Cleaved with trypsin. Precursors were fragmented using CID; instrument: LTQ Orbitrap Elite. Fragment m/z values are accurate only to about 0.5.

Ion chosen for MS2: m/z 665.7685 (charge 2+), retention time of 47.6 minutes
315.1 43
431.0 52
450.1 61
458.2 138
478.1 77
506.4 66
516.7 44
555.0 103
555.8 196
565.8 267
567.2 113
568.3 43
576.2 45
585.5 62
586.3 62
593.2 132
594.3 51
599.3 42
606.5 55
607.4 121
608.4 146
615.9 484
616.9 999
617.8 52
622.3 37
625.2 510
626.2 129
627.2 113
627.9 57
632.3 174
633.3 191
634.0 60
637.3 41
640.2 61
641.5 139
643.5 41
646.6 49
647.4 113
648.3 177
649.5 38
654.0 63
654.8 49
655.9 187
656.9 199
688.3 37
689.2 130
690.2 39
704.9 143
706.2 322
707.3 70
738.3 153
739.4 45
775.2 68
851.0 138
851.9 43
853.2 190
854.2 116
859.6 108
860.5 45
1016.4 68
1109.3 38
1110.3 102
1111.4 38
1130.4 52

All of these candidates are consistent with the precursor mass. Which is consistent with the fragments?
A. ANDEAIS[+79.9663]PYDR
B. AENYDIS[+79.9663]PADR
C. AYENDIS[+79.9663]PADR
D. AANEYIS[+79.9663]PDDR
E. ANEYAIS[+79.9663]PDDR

B

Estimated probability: 0.99
Peaks accounted for: {"b3": 315.1, "a4": 450.1, "y4": 458.2, "b4": 478.1, "y9-H3PO4(2+)": 516.7, "y9(2+)": 565.8, "b5-NH3": 576.2, "b5": 593.2, "b5+i": 594.3, "precursor-H3PO4(2+)": 616.9, "y5": 625.2, "y5+i": 626.2, "y6-H3PO4": 640.2, "precursor-H2O(2+)": 656.9, "b6-H2O": 688.3, "b6-NH3": 689.2, "b6-NH3+i": 690.2, "b6": 706.2, "b6+i": 707.3, "y6": 738.3, "y6+i": 739.4, "b7-H3PO4": 775.2, "y7": 853.2, "y7+i": 854.2, "y8": 1016.4, "y9": 1130.4}